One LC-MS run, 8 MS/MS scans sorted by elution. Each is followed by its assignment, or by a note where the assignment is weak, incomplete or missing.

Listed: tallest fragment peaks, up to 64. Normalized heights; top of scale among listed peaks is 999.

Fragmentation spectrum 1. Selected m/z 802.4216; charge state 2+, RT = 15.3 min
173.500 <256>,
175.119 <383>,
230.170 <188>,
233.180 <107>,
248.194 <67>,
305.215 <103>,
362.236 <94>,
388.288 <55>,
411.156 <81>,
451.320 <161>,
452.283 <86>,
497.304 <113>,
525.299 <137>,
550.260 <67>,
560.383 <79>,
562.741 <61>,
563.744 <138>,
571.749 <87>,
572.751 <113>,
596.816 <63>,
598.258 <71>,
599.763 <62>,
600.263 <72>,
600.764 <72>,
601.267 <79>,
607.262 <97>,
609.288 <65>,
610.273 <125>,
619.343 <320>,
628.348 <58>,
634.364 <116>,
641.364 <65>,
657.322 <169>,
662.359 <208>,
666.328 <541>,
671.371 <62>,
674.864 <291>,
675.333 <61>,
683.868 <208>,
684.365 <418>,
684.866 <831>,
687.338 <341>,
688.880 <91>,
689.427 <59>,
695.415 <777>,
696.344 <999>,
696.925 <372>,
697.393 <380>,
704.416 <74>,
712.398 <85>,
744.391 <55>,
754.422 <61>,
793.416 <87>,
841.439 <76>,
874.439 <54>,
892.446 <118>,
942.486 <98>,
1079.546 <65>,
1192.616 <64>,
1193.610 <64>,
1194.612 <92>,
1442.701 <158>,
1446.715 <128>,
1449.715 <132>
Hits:
* [+304.2071]-GYHTEC[+57.0215]TK[+304.2071] - 90%
Elemental formula: C57[13C]14H112N14[15N]4O21S; Precursor mass error: -2.2 ppm; Source protein: Rap guanine nucleotide exchange factor 2 (Rapgef2, A0ABK0LJJ5); Measured neutral mass: 1602.829 Da
Annotation: 451.320 -> y1; 712.398 -> y3; 841.439 -> y4; 942.486 -> y5; 1079.546 -> y6; 362.236 -> b1; 525.299 -> b2; 662.359 -> b3; 892.446 -> b5; 874.439 -> b5-H2O; 497.304 -> a2; 634.364 -> a3; 793.416 -> p-H2O++; 305.215 -> tag ion

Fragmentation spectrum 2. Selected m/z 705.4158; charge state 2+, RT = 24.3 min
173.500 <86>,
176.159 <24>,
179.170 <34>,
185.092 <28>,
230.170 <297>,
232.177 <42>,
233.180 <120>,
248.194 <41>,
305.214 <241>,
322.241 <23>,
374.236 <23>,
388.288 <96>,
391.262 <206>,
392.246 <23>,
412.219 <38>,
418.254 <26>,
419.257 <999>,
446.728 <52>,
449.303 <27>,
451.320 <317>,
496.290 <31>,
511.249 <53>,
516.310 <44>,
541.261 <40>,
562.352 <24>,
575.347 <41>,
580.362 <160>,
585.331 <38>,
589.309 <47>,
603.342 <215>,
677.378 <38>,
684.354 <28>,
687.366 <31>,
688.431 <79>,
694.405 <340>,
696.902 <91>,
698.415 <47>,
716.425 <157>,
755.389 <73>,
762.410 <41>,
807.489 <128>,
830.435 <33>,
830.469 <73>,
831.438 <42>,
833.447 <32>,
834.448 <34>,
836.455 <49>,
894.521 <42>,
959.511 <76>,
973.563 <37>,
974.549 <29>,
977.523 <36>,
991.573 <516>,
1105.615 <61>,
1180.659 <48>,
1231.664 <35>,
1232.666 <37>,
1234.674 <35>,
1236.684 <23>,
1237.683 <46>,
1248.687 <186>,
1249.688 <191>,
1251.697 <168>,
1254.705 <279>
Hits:
* [+304.2071]-NPSINEK[+304.2071] - 90%
Elemental formula: C49[13C]14H106N12[15N]4O19; Precursor mass error: -0.1 ppm; Measured neutral mass: 1408.817 Da
Annotation: 451.320 -> y1; 580.362 -> y2; 694.405 -> y3; 807.489 -> y4; 894.521 -> y5; 991.573 -> y6; 496.290 -> y6++; 419.257 -> b1; 516.310 -> b2; 603.342 -> b3; 716.425 -> b4; 830.469 -> b5; 959.511 -> b6; 562.352 -> y2-H2O; 677.378 -> y3-NH3; 973.563 -> y6-H2O; 974.549 -> y6-NH3; 585.331 -> b3-H2O; 698.415 -> b4-H2O; 391.262 -> a1; 575.347 -> a3; 688.431 -> a4; 696.902 -> p-NH3++; 185.092 -> internal PS; 412.219 -> internal PSIN; 541.261 -> internal PSINE; 305.214 -> tag ion

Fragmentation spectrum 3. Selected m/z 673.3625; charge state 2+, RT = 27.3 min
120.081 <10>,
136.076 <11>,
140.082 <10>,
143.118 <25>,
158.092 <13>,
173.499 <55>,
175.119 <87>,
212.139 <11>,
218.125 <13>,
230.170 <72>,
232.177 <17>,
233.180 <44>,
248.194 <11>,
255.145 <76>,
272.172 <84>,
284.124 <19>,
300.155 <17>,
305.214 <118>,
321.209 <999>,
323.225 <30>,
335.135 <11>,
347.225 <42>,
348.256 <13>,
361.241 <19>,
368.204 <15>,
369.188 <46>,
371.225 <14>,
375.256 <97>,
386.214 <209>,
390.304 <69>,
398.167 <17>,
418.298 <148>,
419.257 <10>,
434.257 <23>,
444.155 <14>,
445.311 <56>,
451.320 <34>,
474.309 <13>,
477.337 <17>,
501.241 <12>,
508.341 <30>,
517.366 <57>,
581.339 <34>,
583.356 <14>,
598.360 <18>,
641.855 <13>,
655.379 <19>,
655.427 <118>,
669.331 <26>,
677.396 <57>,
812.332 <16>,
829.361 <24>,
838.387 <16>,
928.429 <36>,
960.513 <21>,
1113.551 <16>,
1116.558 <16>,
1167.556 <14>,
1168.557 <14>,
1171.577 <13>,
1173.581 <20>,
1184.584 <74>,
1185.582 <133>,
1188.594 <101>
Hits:
* [+304.2071]-LVC[+57.0215]PADNPR - 99%
Elemental formula: C51[13C]7H97N15[15N]2O17S; Precursor mass error: -3.0 ppm; Source protein: von Willebrand factor (Vwf, F1M957); Measured neutral mass: 1344.710 Da
Annotation: 175.119 -> y1; 272.172 -> y2; 386.214 -> y3; 501.241 -> y4; 669.331 -> y6; 829.361 -> y7; 928.429 -> y8; 418.298 -> b1; 517.366 -> b2; 677.396 -> b3; 960.513 -> b6; 158.092 -> y1-NH3; 255.145 -> y2-NH3; 368.204 -> y3-H2O; 369.188 -> y3-NH3; 812.332 -> y7-NH3; 390.304 -> a1; 284.124 -> internal PAD; 398.167 -> internal PADN; 444.155 -> internal C[+57.0215]PAD; 305.214 -> tag ion

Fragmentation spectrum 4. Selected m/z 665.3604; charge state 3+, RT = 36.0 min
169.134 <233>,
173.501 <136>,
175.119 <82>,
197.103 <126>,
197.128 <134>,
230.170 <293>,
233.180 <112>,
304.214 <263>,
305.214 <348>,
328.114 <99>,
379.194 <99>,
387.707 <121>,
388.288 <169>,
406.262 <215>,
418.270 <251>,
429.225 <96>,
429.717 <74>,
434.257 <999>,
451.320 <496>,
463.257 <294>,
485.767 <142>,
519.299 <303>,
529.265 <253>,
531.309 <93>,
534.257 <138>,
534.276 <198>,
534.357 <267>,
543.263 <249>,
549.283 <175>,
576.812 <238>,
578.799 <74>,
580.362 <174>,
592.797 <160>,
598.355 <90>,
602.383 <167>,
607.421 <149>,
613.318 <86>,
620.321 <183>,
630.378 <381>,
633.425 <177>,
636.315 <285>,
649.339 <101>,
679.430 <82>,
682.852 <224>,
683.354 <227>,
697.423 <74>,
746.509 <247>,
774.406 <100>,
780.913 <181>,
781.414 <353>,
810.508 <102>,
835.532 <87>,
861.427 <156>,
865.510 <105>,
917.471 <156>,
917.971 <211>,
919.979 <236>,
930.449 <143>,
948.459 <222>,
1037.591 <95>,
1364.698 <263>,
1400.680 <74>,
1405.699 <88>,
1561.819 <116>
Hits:
* [+304.2071]-EPVPDDSDLDRK[+304.2071] - 99%
Elemental formula: C73[13C]14H142N18[15N]4O30; Precursor mass error: -1.0 ppm; Measured neutral mass: 1993.059 Da
Annotation: 451.320 -> y1; 607.421 -> y2; 304.214 -> y2++; 835.532 -> y4; 418.270 -> y4++; 1037.591 -> y6; 519.299 -> y6++; 576.812 -> y7++; 1364.698 -> y9; 682.852 -> y9++; 780.913 -> y11++; 434.257 -> b1; 531.309 -> b2; 630.378 -> b3; 406.262 -> a1; 602.383 -> a3; 328.114 -> internal PDD; 305.214 -> tag ion; 683.354 -> y9++ iso1
Probably co-isolated: [+304.2071]-EDSPQSHVLVM[+15.9949]K[+304.2071] (3+, m/z 665.37): 549.283 -> b2; 598.355 -> y2; 636.315 -> b3; 697.423 -> y3; 810.508 -> y4; 861.427 -> b5; 948.459 -> b6

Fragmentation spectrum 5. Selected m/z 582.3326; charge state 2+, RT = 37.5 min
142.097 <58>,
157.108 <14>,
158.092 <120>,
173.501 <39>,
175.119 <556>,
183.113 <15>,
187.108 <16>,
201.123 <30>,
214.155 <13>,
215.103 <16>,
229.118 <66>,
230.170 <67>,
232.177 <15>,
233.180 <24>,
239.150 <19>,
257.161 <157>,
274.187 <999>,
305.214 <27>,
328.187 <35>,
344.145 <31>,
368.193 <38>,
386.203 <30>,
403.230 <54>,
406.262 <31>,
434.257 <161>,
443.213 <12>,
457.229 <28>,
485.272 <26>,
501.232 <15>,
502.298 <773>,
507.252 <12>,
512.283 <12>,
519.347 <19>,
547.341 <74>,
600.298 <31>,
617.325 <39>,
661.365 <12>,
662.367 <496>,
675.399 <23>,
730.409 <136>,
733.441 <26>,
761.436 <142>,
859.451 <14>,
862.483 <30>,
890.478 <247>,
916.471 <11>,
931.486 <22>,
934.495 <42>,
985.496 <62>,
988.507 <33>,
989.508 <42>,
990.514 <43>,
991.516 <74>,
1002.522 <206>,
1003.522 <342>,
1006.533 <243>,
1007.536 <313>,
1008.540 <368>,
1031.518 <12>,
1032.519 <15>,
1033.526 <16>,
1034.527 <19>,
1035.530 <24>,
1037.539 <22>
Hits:
* [+304.2071]-EIDVEVR - 90%
Elemental formula: C44[13C]7H87N11[15N]2O17; Precursor mass error: -1.0 ppm; Measured neutral mass: 1162.651 Da
Annotation: 175.119 -> y1; 274.187 -> y2; 403.230 -> y3; 502.298 -> y4; 617.325 -> y5; 730.409 -> y6; 434.257 -> b1; 547.341 -> b2; 662.367 -> b3; 761.436 -> b4; 890.478 -> b5; 157.108 -> y1-H2O; 158.092 -> y1-NH3; 257.161 -> y2-NH3; 386.203 -> y3-NH3; 485.272 -> y4-NH3; 600.298 -> y5-NH3; 406.262 -> a1; 519.347 -> a2; 733.441 -> a4; 862.483 -> a5; 187.108 -> internal DV-CO; 201.123 -> internal ID-CO; 215.103 -> internal DV; 229.118 -> internal ID; 328.187 -> internal IDV; 344.145 -> internal DVE; 443.213 -> internal DVEV; 457.229 -> internal IDVE; 305.214 -> tag ion

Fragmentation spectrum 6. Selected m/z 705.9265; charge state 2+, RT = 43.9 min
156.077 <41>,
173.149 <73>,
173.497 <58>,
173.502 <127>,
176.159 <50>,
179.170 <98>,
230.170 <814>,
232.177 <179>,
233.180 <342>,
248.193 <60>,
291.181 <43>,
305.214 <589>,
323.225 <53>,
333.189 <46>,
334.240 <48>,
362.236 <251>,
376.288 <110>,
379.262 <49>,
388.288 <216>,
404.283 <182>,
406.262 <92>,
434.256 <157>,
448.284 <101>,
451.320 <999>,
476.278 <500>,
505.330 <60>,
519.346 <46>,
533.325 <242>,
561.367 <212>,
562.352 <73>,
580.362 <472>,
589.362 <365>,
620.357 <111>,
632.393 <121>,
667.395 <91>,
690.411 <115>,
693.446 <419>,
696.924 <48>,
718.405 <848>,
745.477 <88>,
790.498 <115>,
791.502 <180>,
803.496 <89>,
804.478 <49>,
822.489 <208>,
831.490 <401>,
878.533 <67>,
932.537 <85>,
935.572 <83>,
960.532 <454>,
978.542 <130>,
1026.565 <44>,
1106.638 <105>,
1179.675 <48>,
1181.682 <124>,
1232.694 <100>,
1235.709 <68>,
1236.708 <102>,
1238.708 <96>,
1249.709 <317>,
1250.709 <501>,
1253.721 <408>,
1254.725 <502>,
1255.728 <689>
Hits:
* [+304.2071]-GNLELEK[+304.2071] - 99%
Elemental formula: C50[13C]14H109N11[15N]4O19; Precursor mass error: +0.7 ppm; Measured neutral mass: 1409.838 Da
Annotation: 451.320 -> y1; 580.362 -> y2; 693.446 -> y3; 822.489 -> y4; 935.572 -> y5; 362.236 -> b1; 476.278 -> b2; 589.362 -> b3; 718.405 -> b4; 831.490 -> b5; 960.532 -> b6; 562.352 -> y2-H2O; 804.478 -> y4-H2O; 334.240 -> a1; 448.284 -> a2; 561.367 -> a3; 690.411 -> a4; 803.496 -> a5; 932.537 -> a6; 696.924 -> p-H2O++; 305.214 -> tag ion

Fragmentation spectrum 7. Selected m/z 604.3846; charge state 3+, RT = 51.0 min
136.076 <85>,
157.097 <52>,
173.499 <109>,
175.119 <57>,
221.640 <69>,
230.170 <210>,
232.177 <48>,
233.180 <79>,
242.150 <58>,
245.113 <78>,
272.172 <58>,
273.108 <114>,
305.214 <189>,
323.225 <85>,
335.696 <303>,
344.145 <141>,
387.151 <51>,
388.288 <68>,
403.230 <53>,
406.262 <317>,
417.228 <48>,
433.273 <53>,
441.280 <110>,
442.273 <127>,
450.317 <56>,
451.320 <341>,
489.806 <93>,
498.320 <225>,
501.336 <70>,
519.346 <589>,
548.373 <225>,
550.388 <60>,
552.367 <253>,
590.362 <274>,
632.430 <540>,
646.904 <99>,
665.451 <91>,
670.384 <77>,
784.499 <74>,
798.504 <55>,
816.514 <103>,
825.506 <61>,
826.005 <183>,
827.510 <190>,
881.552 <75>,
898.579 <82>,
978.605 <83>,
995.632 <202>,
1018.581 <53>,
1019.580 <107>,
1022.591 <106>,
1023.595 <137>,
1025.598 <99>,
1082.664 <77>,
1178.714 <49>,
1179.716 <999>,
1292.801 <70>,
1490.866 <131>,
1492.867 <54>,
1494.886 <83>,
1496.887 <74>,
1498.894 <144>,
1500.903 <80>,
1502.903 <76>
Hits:
* [+304.2071]-TLIPSPPPRPK[+304.2071] - 99%
Elemental formula: C72[13C]14H145N17[15N]4O20; Precursor mass error: -0.3 ppm; Measured neutral mass: 1810.132 Da
Annotation: 451.320 -> y1; 548.373 -> y2; 898.579 -> y5; 995.632 -> y6; 498.320 -> y6++; 1082.664 -> y7; 1179.716 -> y8; 590.362 -> y8++; 1292.801 -> y9; 646.904 -> y9++; 406.262 -> b1; 519.346 -> b2; 632.430 -> b3; 816.514 -> b5; 784.499 -> y4-NH3; 881.552 -> y5-NH3; 441.280 -> y5-NH3++; 978.605 -> y6-NH3; 489.806 -> y6-NH3++; 501.336 -> b2-H2O; 798.504 -> b5-H2O; 305.214 -> tag ion

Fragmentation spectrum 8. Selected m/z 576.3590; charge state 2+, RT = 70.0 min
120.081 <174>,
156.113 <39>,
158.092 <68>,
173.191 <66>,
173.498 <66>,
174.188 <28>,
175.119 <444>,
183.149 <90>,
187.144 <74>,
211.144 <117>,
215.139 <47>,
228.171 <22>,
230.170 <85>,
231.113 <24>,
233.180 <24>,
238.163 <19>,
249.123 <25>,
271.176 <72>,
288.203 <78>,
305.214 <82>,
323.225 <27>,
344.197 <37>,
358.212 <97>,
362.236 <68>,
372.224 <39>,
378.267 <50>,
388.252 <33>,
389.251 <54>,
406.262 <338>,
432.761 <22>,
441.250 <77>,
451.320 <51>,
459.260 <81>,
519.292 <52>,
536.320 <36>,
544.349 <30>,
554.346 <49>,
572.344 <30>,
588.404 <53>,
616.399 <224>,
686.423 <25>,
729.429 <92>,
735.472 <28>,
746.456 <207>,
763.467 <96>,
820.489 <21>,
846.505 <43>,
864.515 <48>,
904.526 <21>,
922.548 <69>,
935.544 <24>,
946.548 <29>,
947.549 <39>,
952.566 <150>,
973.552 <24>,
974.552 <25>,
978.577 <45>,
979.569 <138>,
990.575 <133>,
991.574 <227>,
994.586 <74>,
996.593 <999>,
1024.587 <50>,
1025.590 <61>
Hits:
* [+304.2071]-TLPFTLR - 65%
* [+304.2071]-TPLFTLR - 5%
The peaks leave doubt about the order of one residue pair.
Measured neutral mass: 1150.703 Da
Annotation for the first candidate: 175.119 -> y1; 288.203 -> y2; 389.251 -> y3; 536.320 -> y4; 746.456 -> y6; 406.262 -> b1; 616.399 -> b3; 763.467 -> b4; 864.515 -> b5; 158.092 -> y1-NH3; 271.176 -> y2-NH3; 372.224 -> y3-NH3; 519.292 -> y4-NH3; 729.429 -> y6-NH3; 846.505 -> b5-H2O; 378.267 -> a1; 588.404 -> a3; 735.472 -> a4; 358.212 -> internal LPF; 459.260 -> internal LPFT; 120.081 -> F immonium; 305.214 -> tag ion

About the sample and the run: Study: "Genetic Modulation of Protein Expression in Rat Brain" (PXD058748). In terms of species, the sample is from Rattus norvegicus. Sample details: material: whole brain. Enzymatic digestion was performed using trypsin. MS/MS on Orbitrap Fusion, fragmentation by HCD.